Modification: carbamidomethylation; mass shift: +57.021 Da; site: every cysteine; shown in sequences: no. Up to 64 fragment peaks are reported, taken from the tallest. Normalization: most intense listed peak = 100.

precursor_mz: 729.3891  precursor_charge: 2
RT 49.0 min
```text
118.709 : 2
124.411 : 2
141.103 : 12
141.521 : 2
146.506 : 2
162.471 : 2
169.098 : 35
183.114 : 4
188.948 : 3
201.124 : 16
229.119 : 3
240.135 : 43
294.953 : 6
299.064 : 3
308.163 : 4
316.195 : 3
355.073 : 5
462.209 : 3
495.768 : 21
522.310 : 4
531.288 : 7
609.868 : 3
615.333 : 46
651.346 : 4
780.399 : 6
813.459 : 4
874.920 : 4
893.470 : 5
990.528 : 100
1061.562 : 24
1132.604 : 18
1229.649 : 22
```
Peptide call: EVPAAPLEELAYR
Certainty: 0.99
Formula: C66H104N16O21
Monoisotopic mass: 1456.7562 Da
Explained intensity: 89%
Protein's organism: Homo sapiens
Precursor neutral mass: 1456.764 Da
Stretches of unproven order: E1-V2, L10-R13
Interpreted peaks:
522.310  y4
651.346  y5
780.399  y6
893.470  y7
990.528  y8
495.768  y8++
1061.562  y9
531.288  y9++
1132.604  y10
1229.649  y11
615.333  y11++
229.119  b2
308.163  b3-H2O
201.124  a2
141.103  internal-PA-CO
169.098  internal-PA
240.135  internal-PAA

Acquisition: Sample: Homo sapiens. Acquired with HCD fragmentation.